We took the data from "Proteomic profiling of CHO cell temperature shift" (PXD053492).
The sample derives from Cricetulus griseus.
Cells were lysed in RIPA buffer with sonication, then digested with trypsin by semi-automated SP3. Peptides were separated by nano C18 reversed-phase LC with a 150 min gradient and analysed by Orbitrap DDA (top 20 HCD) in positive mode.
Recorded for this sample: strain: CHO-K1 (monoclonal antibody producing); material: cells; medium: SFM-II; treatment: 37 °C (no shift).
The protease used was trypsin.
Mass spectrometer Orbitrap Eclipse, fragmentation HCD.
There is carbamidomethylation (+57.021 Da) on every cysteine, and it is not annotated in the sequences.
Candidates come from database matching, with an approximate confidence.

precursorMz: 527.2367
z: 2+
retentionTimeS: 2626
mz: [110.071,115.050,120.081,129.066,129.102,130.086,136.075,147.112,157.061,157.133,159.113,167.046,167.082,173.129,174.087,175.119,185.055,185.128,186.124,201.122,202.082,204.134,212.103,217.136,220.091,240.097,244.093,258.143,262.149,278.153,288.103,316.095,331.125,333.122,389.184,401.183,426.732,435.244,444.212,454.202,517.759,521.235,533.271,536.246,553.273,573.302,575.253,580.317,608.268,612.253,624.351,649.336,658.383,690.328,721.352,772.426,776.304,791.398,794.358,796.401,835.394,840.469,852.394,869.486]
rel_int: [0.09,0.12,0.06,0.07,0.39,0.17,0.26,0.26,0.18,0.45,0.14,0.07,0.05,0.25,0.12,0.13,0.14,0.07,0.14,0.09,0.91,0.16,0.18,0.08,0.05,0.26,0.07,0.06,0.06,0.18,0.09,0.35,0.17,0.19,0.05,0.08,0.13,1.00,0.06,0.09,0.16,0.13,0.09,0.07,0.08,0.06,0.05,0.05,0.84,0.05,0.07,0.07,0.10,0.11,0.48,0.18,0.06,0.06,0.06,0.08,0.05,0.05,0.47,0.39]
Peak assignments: y1 +K at 147.11 | y2 +M at 278.15 | y4 +NE at 521.24 | y5 +S at 608.27 | y6 +L at 721.35 | y7 +M at 852.39 | b2 +SN at 202.08 | b3 +M at 333.12 | y1-18 at 129.10 | y1-17 at 130.09 | y3-18 at 389.18 | b2-17 at 185.06 | b3-17 at 316.10 | a2 at 174.09 | int SNE at 331.13
Peptide candidates: {"SNMLSNEMK": "99%"}
Modifications: none
Elemental formula: C41H72N12O16S2
Calculated mass: 1052.4631 Da
Precursor mass error: -4.0 ppm
Protein match: Structural maintenance of chromosomes protein (Smc4, A0A8C2MZE3)
Location: 353-361
Organism: Cricetulus griseus
Stretches of unproven order: S1-N2, N6-E7